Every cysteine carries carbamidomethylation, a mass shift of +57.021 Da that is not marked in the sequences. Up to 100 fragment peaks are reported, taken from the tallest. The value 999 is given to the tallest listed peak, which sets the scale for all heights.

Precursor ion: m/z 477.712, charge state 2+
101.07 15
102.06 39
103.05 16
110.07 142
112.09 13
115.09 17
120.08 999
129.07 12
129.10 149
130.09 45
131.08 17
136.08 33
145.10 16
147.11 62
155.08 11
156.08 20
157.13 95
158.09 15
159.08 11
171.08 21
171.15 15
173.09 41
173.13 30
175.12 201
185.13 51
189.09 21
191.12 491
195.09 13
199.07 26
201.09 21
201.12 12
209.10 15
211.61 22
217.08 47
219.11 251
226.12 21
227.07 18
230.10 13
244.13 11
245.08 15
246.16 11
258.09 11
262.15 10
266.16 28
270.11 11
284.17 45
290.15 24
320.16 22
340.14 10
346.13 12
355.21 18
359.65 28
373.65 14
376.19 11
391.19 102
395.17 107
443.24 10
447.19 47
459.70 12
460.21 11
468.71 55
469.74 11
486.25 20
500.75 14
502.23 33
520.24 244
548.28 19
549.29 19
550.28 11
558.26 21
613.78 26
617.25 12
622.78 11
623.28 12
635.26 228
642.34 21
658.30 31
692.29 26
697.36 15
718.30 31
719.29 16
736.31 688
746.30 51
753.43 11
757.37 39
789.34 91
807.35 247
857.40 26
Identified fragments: [(175.12, "y1 +R"), (290.15, "y2 +D"), (391.19, "y3 +T"), (520.24, "y4 +E"), (635.26, "y5 +D"), (736.31, "y6 +T"), (807.35, "y7 +A"), (219.11, "b2 +FA"), (320.16, "b3 +T"), (158.09, "y1-17"), (502.23, "y4-18"), (617.25, "y5-18"), (718.30, "y6-18"), (359.65, "y6-18^2"), (789.34, "y7-18"), (395.17, "y7-18^2"), (191.12, "a2"), (468.71, "precursor-18^2"), (145.10, "int. AT-28"), (155.08, "int. AT-18"), (173.09, "int. AT"), (189.09, "int. TD-28"), (199.07, "int. TD-18"), (217.08, "int. TD"), (227.07, "int. DE-18"), (245.08, "int. DE"), (346.13, "int. TDE"), (102.06, "E immonium"), (112.09, "R-17 immonium"), (120.08, "F immonium")]
Call: FATDETDR - 99%
Elemental formula: C39H59N11O17; Monoisotopic mass: 953.4090 Da; Matched intensity: 73%; Bond coverage: 7 of 7; Organism: Mus musculus; Neutral mass: 953.409 Da
Looks chimeric with: LAEDDKDGVMAHK, 3+, precursor 476.90. Ions: y1 147.11, b2 185.13, y2 284.17, y3 355.21, y4 486.25, y6 642.34, y7 757.37

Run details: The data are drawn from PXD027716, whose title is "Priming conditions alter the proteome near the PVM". The sample comes from Mus musculus. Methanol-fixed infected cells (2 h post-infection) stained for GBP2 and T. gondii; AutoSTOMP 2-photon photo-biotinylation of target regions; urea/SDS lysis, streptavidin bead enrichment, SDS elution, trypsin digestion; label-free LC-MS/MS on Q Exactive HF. Experimental condition: strain: T. gondii ME49 expressing GFP and luciferase; material: bone marrow-derived dendritic cells; treatment: Toxoplasma gondii infection; time: 2 h post-infection. Digestion of the proteins employed trypsin. Data were collected with HCD fragmentation on Q Exactive HF.